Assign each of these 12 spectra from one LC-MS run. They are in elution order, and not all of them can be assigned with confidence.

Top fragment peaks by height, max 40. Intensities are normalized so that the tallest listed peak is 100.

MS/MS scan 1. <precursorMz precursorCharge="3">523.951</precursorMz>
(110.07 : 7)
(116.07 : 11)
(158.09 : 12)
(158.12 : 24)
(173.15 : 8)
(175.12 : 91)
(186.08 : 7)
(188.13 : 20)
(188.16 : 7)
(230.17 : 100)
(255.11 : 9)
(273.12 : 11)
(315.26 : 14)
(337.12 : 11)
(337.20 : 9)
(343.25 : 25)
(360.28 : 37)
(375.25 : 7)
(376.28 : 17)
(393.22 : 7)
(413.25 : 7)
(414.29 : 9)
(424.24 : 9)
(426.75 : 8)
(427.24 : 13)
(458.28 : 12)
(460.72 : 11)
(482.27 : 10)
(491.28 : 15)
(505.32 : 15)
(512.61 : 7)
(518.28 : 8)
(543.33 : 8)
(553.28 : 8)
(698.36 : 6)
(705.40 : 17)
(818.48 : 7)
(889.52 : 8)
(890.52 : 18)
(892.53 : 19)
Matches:
1) [+229.1629]-LDK[+229.1629]ENAIDR, carrying a calcium ion in place of two protons (+37.947 Da) at an undetermined site (prob. 15%)
2) [+229.1629]-LDK[+229.1629]ENALDR + a calcium ion in place of two protons (+37.947 Da) (site open) (prob. 15%)
I/L variants: identical fragment masses.
Peak annotations (top candidate):
230.17 → cleaved tag
175.12 → y1
343.25 → b1
315.26 → a1
158.09 → y1-NH3
458.28 → b2
273.12 → y2-NH3
518.28 → p-NH3+++
698.36 → b8++

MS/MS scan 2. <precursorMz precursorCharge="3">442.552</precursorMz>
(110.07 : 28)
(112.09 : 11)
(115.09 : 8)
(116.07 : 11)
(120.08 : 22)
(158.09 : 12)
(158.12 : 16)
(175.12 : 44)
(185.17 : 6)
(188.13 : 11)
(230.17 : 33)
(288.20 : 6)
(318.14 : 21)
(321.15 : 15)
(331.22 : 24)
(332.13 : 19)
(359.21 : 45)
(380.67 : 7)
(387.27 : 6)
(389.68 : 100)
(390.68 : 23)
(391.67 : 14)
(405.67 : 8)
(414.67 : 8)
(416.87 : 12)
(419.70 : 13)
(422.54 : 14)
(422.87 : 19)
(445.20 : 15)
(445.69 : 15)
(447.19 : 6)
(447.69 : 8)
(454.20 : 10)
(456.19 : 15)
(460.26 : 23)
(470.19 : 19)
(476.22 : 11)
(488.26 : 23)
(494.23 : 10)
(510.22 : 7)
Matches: no peptide assigned

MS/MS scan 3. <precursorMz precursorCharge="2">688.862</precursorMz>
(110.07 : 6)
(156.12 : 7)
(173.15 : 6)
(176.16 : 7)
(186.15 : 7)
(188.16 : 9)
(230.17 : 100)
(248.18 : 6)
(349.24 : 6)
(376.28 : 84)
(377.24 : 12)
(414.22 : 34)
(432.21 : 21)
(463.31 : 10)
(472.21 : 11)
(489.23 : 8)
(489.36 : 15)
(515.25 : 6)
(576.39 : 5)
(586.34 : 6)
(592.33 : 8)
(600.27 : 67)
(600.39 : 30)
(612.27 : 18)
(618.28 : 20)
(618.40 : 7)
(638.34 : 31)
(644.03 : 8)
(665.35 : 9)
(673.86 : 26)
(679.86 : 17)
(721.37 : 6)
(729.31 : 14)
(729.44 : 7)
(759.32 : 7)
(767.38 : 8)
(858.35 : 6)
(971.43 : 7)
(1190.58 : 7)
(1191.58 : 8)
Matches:
1) [+229.1629]-FSQEEIK[+229.1629] + a calcium ion in place of two protons (+37.947 Da) (site open) (prob. 90%)
Peak annotations:
230.17 → cleaved tag
376.28 → y1
600.39 → y3-H2O
679.86 → p-H2O++
489.36 → y2
377.24 → b1
767.38 → y4-H2O
592.33 → b3
759.32 → b4
618.40 → y3
349.24 → a1

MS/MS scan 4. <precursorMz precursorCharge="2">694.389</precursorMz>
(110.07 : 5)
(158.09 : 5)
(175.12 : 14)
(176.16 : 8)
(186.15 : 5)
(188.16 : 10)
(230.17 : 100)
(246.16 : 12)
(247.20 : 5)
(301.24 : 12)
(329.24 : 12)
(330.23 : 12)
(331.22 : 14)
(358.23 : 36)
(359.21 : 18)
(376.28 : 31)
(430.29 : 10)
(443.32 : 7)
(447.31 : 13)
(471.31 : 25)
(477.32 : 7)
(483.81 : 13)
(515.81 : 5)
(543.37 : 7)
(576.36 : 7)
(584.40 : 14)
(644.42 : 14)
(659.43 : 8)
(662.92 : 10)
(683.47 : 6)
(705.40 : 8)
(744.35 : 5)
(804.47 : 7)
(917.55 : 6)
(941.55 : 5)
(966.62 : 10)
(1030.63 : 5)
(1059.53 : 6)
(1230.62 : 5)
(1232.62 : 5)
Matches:
1) [+229.1629]-VTLTPEE[+14.0157]EAR (prob. 30%)
2) [+229.1629]-VTLTPE[+14.0157]EEAR (prob. 30%)
3) [+229.1629]-VTLTPEEE[+14.0157]AR (prob. 30%)
The site of the modification is ambiguous.
Peak annotations (top candidate):
230.17 → cleaved tag
175.12 → y1
644.42 → b4
329.24 → b1
246.16 → y2
301.24 → a1
430.29 → b2
543.37 → b3
1059.53 → y9
744.35 → y6
158.09 → y1-NH3

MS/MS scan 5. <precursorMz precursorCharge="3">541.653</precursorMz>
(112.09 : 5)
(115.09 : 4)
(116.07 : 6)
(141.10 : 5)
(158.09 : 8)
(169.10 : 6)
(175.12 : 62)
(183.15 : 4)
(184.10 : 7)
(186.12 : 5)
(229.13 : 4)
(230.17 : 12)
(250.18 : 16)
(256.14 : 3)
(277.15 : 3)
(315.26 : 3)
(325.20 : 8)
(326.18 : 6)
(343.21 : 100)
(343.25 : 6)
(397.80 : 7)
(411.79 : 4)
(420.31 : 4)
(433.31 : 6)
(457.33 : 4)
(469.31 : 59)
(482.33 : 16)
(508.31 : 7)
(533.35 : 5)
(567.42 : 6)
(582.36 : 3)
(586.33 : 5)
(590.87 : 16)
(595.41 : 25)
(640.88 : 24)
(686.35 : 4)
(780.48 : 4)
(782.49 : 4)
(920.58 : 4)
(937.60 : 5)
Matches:
1) [+229.1629]-LRLPLDK[+100.0160]DPAR (prob. 80%)
Peak annotations:
343.21 → y3
175.12 → y1
469.31 → b6++
595.41 → b3-NH3
640.88 → b8++
482.33 → b2-NH3
250.18 → b2++
230.17 → cleaved tag
325.20 → y3-H2O
158.09 → y1-NH3
169.10 → internal PA
326.18 → y3-NH3
343.25 → b1
937.60 → b6
141.10 → internal PA-CO
112.09 → immonium R-NH3
411.79 → b5++
920.58 → b6-NH3
229.13 → y2-NH3
686.35 → y5
315.26 → a1

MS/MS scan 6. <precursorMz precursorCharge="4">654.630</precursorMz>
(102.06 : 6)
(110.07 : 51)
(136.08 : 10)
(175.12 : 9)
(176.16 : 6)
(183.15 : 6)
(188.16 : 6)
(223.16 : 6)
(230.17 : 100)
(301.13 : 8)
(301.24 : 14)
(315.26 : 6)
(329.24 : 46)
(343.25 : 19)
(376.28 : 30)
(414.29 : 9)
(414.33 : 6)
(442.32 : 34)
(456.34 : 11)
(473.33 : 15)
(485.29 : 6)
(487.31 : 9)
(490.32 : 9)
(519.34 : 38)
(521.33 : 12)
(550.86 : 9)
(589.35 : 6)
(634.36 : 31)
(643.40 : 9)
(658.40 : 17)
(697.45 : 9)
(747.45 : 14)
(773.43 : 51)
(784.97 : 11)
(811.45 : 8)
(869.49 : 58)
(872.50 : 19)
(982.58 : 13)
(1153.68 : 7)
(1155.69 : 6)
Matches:
1) [+229.1629]-ILSDDVPIK[+229.1629]EYHIDE[+14.0157]K[+229.1629] (prob. 90%)
Peak annotations:
230.17 → cleaved tag
110.07 → immonium H
773.43 → b5
519.34 → y2
634.36 → y3
376.28 → y1
343.25 → b1
872.50 → b6
658.40 → b4
747.45 → y4
982.58 → b13-H2O++
456.34 → b2
784.97 → b10++
136.08 → immonium Y
697.45 → internal PIK[+229.1629]E
487.31 → internal K[+229.1629]E
301.13 → internal YH
102.06 → immonium E
315.26 → a1

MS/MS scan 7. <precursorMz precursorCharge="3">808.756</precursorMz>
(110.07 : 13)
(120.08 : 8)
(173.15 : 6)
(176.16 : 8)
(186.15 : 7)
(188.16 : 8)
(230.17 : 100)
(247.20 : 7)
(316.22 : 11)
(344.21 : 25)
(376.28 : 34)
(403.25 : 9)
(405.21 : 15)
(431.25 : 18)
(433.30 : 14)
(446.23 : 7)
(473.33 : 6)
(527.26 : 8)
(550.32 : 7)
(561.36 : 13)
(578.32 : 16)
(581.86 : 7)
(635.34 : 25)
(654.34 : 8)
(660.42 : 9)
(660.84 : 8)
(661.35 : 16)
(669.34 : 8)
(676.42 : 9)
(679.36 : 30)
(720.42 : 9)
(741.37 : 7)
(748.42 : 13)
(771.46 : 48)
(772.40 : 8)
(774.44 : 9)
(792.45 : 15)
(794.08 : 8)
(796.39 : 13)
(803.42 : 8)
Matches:
1) [+229.1629]-NSFTIPSQPGIPEEVGAGK[+229.1629] with a calcium ion in place of two protons (+37.947 Da) (unlocalised) (prob. 90%)
Peak annotations:
230.17 → cleaved tag
376.28 → y1
679.36 → b4
344.21 → b1
431.25 → b2
661.35 → b4-H2O
578.32 → b3
405.21 → y6-H2O++
792.45 → b5
433.30 → y2
561.36 → y4
316.22 → a1
403.25 → a2
660.42 → y5
774.44 → b5-H2O
660.84 → y11++
120.08 → immonium F
527.26 → y8++
550.32 → a3

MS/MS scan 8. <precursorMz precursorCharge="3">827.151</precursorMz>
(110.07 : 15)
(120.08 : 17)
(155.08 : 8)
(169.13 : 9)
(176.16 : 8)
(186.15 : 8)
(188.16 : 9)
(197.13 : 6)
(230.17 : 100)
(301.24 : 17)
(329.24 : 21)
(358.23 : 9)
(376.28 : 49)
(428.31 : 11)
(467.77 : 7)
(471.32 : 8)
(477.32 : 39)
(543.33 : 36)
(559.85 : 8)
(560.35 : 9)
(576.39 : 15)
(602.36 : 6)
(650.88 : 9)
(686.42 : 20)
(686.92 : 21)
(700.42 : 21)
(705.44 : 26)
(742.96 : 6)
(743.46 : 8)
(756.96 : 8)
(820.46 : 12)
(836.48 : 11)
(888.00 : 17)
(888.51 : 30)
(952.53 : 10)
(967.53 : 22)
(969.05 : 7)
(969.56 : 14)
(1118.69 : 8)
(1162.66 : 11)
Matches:
1) [+229.1629]-VVDRPGPPVGPVIFDEVTK[+229.1629] (prob. 99%)
Peak annotations:
230.17 → cleaved tag
376.28 → y1
477.32 → y2
543.33 → b3
888.51 → b15++ isotope
705.44 → y4
967.53 → y6
329.24 → b1
700.42 → b12++
301.24 → a1
120.08 → immonium F
888.00 → b15++
576.39 → y3
969.56 → y16++ isotope
820.46 → y5
1162.66 → y8-NH3
836.48 → b6-NH3
428.31 → b2
952.53 → b16++
650.88 → b11++
169.13 → internal PV-CO
155.08 → internal PG
756.96 → b13++
969.05 → y16++
602.36 → b10++
197.13 → internal PV

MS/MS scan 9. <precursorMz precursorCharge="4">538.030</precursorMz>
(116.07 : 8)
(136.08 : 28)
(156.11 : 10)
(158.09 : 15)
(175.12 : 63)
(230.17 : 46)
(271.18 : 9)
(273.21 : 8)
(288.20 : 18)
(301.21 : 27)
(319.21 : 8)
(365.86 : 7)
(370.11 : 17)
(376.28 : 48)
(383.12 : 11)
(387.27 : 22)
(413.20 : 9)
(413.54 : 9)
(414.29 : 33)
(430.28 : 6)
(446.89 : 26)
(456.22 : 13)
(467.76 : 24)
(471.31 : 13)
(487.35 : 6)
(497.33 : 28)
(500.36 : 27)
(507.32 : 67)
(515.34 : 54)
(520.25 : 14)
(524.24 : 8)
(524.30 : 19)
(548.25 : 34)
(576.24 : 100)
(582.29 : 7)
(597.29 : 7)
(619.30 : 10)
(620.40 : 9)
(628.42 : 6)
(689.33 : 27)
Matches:
1) [+229.1629]-ALTLPGSSENEYIMK[+229.1629] with a potassium ion in place of a proton (+37.956 Da) (unlocalised) (prob. 90%)
Peak annotations:
507.32 → y2
515.34 → b3
376.28 → y1
230.17 → cleaved tag
414.29 → b2
136.08 → immonium Y
497.33 → b3-H2O
301.21 → b1
620.40 → y3
273.21 → a1
487.35 → a3
628.42 → b4

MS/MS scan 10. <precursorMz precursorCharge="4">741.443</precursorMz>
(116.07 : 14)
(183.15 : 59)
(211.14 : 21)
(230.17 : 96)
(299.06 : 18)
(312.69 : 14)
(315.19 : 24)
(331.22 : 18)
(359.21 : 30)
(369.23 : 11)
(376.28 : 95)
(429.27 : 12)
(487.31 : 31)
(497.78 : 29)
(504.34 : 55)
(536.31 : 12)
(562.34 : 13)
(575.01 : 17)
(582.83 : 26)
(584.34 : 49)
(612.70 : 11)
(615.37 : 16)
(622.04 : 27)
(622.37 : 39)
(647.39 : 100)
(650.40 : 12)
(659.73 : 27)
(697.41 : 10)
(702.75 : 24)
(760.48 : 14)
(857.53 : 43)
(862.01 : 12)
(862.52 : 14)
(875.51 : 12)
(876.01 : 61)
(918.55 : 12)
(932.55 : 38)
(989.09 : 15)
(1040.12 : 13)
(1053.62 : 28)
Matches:
1) [+229.1629]-EPEK[+229.1629]EIRPALELLEPIE[+14.0157]QK[+229.1629] (prob. 90%)
Peak annotations:
647.39 → y3
230.17 → cleaved tag
376.28 → y1
876.01 → b11++
183.15 → internal PI-CO
504.34 → y2
584.34 → b11+++
857.53 → y5
622.37 → b12+++ isotope
932.55 → b12++
487.31 → y2-NH3
359.21 → b1
1053.62 → b14++
622.04 → b12+++
659.73 → b13+++
702.75 → b14+++
315.19 → y3-H2O++
211.14 → internal PI
331.22 → a1
989.09 → b13++
760.48 → y4
536.31 → b5++
429.27 → y5++

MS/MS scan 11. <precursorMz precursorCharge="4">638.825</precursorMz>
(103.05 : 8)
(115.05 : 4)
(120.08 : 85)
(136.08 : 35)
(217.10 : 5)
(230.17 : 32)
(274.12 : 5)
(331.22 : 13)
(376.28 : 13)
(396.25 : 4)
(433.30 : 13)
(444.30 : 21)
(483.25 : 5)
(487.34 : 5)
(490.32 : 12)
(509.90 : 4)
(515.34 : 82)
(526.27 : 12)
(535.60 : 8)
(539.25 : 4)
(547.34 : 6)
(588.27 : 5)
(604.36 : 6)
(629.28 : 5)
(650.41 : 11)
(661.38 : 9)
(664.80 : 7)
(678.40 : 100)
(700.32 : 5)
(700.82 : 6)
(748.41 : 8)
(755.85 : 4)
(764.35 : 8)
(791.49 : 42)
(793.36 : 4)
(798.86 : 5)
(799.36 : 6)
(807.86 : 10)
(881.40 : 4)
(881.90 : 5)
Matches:
1) [+229.1629]-TLAYLFSGAAAAAEAESGGGGGK[+229.1629] and a calcium ion in place of two protons (+37.947 Da), position not fixed by the fragments (prob. 90%)
Peak annotations:
678.40 → b4
120.08 → immonium F
515.34 → b3
791.49 → b5
136.08 → immonium Y
230.17 → cleaved tag
444.30 → b2
433.30 → y2
376.28 → y1
331.22 → b1
490.32 → y3
650.41 → a4
807.86 → y17++
661.38 → y6
748.41 → y7
764.35 → y16++
664.80 → y13++
700.82 → y14++ isotope
604.36 → y5
799.36 → y17-NH3++
547.34 → y4
629.28 → y12++
487.34 → a3
881.90 → y18++ isotope
798.86 → y17-H2O++
700.32 → y14++
881.40 → y18++
115.05 → internal GG

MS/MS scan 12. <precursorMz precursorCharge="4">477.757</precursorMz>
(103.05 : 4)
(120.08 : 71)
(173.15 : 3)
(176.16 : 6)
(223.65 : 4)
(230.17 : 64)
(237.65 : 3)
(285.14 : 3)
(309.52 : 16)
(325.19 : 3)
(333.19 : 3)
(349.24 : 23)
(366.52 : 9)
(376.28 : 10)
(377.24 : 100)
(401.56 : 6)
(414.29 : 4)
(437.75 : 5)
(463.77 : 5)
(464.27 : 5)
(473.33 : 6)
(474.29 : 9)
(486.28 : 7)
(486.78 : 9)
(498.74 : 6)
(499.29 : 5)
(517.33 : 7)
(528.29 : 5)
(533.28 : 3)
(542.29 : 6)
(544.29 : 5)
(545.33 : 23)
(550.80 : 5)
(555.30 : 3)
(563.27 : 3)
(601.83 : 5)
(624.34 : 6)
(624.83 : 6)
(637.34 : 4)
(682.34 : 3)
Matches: unidentified

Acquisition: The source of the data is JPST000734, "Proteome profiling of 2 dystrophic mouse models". The analysed material came from Mus musculus. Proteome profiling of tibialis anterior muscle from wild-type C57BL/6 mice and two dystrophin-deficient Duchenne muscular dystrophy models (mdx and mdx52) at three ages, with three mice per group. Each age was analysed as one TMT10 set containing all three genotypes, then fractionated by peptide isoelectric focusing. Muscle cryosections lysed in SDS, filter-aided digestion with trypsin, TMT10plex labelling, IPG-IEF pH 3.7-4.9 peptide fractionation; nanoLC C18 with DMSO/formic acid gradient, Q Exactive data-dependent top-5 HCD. Experimental condition: strain: C57BL/6 background; material: tibialis anterior muscle; health: mixed: healthy and Duchenne muscular dystrophy models; time: 80 weeks of age; multiplexed genotypes: wild type, mdx, mdx52 (3 mice each); fraction: IEF fraction 57. Proteins were digested with trypsin. Which instrument and fragmentation? Q Exactive and HCD.